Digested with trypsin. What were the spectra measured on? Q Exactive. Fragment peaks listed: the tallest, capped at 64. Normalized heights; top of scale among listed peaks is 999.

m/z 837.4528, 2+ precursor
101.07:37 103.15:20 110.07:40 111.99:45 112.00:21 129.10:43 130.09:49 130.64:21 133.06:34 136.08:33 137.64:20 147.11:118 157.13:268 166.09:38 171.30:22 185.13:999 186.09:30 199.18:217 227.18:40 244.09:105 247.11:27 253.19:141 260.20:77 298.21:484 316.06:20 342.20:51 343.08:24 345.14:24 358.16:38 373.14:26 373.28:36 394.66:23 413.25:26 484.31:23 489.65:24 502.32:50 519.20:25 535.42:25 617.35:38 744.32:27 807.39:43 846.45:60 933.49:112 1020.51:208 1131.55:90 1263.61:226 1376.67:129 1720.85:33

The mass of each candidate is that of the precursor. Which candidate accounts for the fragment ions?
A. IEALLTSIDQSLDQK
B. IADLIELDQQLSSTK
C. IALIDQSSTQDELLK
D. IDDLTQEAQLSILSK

C, i.e. IALIDQSSTQDELLK. b and y ions that find a matching peak: 1 for A, 3 for B, 10 for C and 1 for D.

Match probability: 0.99
Explained peaks: 147.11 (y1); 260.20 (y2); 373.28 (y3); 502.32 (y4); 617.35 (y5); 933.49 (y8); 1020.51 (y9); 1263.61 (y11); 185.13 (b2); 298.21 (b3); 129.10 (y1-H2O); 130.09 (y1-NH3); 484.31 (y4-H2O); 1131.55 (y10-NH3); 157.13 (a2); 199.18 (internal LI-CO); 227.18 (internal LI); 244.09 (internal DQ); 342.20 (internal LID); 345.14 (internal TQD); 358.16 (internal DEL); 373.14 (internal QDE); 101.07 (Imm-Q)